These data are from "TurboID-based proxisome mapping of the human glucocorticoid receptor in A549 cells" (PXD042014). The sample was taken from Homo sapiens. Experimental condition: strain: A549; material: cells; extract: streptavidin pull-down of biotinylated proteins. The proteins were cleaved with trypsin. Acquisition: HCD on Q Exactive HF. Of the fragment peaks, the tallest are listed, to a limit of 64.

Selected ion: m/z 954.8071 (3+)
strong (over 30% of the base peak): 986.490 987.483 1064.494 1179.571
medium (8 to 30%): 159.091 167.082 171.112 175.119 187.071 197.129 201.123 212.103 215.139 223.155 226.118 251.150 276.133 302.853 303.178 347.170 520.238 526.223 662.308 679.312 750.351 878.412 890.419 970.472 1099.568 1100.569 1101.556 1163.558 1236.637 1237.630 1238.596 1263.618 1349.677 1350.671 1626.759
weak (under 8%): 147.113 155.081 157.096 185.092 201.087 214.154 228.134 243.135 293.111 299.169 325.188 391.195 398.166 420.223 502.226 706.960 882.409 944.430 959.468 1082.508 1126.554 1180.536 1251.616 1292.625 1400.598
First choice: FN(+0.98)KEQQNAFYEILHLPNLTEEQR (fairly confident, 90%)
Error: +0.4 ppm | Cleavages seen: 10 of 22 | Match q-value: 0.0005 | Protein match: Immunoglobulin G-binding protein A (spa, P38507) | Residues: 274-296 | Stretches of unproven order: F1-K3, Q5-E11, N17-L18, T19-E21
Peak labels: 175.12 y1; 303.18 y2; 662.31 y5; 986.49 y8; 1099.57 y9; 1236.64 y10; 391.20 b3; 520.24 b4; 1400.60 b11; 1626.76 b13; 882.41 b14^2; 987.48 b16^2; 1163.56 y19-NH3^2; 1349.68 y22-NH3^2; 502.23 b4-H2O; 944.43 b8-NH3; 325.19 int LPN; 1100.57 y9+i; 1237.63 y10+i